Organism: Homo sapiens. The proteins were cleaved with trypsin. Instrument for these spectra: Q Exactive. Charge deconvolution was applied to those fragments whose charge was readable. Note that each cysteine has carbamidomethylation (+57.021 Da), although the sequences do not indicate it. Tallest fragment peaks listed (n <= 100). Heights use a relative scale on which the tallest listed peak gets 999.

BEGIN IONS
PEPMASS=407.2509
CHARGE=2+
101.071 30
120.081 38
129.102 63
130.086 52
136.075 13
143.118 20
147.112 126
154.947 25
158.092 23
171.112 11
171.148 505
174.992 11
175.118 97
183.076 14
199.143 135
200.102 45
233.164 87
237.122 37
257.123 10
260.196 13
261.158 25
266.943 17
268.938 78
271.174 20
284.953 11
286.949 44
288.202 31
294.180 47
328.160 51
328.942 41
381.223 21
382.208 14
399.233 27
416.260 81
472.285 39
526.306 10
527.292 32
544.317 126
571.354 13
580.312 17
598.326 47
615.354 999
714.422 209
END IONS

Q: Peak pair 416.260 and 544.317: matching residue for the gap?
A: The distance between the peaks is 128.057, which fits the residue mass of glutamine (Q), 128.059.

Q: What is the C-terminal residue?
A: The residue is arginine (R).

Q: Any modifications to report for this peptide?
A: No modifications to list.

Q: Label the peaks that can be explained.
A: 101.071 immonium Q, 143.118 int(VA-CO), 158.092 y1-NH3, 171.112 int(VA), 171.148 a2, 175.118 y1, 199.143 b2, 200.102 int(AQ), 257.123 int(QQ), 271.174 y2-NH3, 288.202 y2, 328.160 int(AQQ), 399.233 y3-NH3, 416.260 y3, 526.306 y4-H2O, 527.292 y4-NH3, 544.317 y4, 598.326 y5-NH3, 615.354 y5, 714.422 y6

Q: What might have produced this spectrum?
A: VVAQQIR
Match confidence: confident, 99%